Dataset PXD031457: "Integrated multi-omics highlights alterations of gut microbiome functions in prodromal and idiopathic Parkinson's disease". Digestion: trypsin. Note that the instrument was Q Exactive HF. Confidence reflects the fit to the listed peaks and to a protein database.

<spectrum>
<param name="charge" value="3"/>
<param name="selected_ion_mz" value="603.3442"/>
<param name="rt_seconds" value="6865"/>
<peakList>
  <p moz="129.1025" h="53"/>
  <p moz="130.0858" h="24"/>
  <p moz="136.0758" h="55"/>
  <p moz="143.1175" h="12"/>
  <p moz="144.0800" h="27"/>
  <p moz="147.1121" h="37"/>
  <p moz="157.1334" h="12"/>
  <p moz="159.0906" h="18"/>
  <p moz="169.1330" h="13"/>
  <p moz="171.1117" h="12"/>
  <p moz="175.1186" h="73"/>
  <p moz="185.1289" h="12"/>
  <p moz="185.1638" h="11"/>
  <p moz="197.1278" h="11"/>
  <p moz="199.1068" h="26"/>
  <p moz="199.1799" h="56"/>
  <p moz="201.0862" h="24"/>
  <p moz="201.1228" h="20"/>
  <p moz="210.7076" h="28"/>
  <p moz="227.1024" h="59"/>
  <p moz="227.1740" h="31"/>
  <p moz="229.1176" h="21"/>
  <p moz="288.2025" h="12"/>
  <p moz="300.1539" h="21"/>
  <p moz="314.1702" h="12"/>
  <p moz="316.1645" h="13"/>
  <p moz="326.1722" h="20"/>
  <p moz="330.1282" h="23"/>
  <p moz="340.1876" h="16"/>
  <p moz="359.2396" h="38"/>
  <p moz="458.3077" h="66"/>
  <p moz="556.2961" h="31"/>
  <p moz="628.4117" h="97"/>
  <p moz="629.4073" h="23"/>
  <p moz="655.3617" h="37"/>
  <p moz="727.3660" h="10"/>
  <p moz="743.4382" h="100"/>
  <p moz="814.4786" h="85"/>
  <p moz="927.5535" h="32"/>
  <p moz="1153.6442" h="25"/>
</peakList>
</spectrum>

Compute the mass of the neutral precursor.
The value is 1807.011 Da, the product of (m/z − 1.00728) and 3.

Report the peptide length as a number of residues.
Number of residues: 17.

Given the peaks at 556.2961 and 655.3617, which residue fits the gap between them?
Gap: 99.0656 | Match: valine (V) | Residue mass: 99.0684

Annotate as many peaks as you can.
- 143.12: int. GL-28
- 157.13: int. IA-28
- 169.13: int. VP-28
- 171.11: int. GL
- 175.12: y_1
- 185.13: int. IA
- 197.13: int. VP
- 199.11: int. PE-28
- 199.18: a_2
- 201.09: int. EA
- 201.12: int. EV-28
- 227.10: int. PE
- 227.17: b_2
- 229.12: int. EV
- 288.20: y_2
- 300.15: int. AEV
- 314.17: int. LEA
- 326.17: int. EVP
- 330.13: int. EAE
- 340.19: int. PEI
- 359.24: y_3
- 458.31: y_4
- 556.30: b_5
- 628.41: y_6
- 655.36: b_6
- 743.44: y_7
- 814.48: y_8
- 927.55: y_9
- 1153.64: y_11

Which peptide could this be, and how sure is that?
LLEAEVPEIADGLVAIR
Reliability: 0.99

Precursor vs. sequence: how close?
Error in ppm: +0.9 (calculated m/z 603.3436).

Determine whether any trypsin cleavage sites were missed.
The peptide contains none.

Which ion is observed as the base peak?
That's y_7 at m/z 743.4382, in other words the last 7 residues (DGLVAIR), charge 1+.

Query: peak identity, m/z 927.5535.
The signal at m/z 927.5535 corresponds to y_9, namely the last 9 residues (IADGLVAIR), charge 1+.